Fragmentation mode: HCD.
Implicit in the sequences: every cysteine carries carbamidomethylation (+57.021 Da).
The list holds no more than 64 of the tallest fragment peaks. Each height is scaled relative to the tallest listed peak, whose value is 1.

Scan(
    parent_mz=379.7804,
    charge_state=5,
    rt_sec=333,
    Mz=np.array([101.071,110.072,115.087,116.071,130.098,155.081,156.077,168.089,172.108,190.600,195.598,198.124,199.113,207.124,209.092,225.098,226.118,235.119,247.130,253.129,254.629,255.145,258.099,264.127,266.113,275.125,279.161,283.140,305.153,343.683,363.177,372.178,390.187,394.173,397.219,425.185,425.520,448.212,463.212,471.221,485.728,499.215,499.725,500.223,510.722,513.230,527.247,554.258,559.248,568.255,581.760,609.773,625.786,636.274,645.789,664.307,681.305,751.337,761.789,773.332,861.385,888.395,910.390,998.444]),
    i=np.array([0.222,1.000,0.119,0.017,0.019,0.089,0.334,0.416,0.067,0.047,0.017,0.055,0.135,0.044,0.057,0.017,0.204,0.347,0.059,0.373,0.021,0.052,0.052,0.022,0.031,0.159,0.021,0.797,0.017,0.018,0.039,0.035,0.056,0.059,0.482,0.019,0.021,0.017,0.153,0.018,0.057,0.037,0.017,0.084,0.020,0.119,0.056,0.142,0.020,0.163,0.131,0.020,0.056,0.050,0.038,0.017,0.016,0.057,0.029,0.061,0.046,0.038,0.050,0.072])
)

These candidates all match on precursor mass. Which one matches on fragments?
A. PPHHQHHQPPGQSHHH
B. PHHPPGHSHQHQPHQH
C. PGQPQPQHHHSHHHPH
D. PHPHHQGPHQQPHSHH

C = PGQPQPQHHHSHHHPH. Matching the b and y ions to the spectrum gives 2 for A, 6 for B, 15 for C and 3 for D.

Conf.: confident
Annotated peaks:
101.071: imm(Q)
110.072: imm(H)
155.081: b2
156.077: y1
195.598: y3²⁺
198.124: internal QP-CO
225.098: internal HS
226.118: internal QP
235.119: y2-H2O
247.130: internal HH-CO
253.129: y2
255.145: a3
264.127: y4²⁺
266.113: b3-NH3
275.125: internal HH
283.140: b3
363.177: internal PQH
372.178: y3-H2O
390.187: y3
463.212: y11³⁺
499.215: internal HHHS
513.230: y8²⁺
527.247: y4
581.760: y9²⁺
645.789: y10²⁺
664.307: y5
751.337: y6
888.395: y7